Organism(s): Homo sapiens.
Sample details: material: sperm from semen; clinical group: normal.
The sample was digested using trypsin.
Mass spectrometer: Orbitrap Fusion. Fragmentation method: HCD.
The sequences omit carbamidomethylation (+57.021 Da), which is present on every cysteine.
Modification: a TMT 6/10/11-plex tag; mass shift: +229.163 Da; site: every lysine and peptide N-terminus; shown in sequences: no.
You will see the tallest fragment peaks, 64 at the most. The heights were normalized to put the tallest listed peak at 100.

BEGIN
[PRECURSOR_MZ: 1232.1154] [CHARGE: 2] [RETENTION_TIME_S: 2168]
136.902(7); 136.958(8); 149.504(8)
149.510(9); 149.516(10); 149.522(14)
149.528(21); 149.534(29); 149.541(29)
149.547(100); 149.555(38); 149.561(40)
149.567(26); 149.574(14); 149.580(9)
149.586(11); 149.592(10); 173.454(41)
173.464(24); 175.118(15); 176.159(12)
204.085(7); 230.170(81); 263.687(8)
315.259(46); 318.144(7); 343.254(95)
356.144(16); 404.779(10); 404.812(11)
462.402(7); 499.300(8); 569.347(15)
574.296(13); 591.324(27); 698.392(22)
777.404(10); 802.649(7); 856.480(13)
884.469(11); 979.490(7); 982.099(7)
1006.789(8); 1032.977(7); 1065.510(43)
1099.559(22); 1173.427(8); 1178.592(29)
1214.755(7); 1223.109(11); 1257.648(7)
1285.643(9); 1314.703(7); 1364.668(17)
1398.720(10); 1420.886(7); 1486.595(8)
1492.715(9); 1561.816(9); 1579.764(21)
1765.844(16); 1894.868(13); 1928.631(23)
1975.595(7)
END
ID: LPEEWSQWLGGSSWPGYVR [confident]
Mods: only the fixed ones
Elemental formula: C113[13C]4H164N27[15N]O31
Theoretical neutral mass: 2462.2222 Da
Bond coverage: 11 of 18
Protein match: Heat shock protein beta-1 (HSPB1, P04792)
Protein positions: 38-56
Annotation: y1 at 175.12; y5 at 591.32; y6 at 777.40; y10 at 1065.51; y11 at 1178.59; y12 at 1364.67; y13 at 1492.72; y14 at 1579.76; y15 at 1765.84; y16 at 1894.87; b1 at 343.25; b3 at 569.35; b4 at 698.39; b5 at 884.47; b7 at 1099.56; b8 at 1285.64; b9 at 1398.72; y5-NH3 at 574.30; a1 at 315.26; a5 at 856.48; a8 at 1257.65; parent-H2O²⁺ at 1223.11; int(PGY) at 318.14; int(PEE) at 356.14; whole tag at 230.17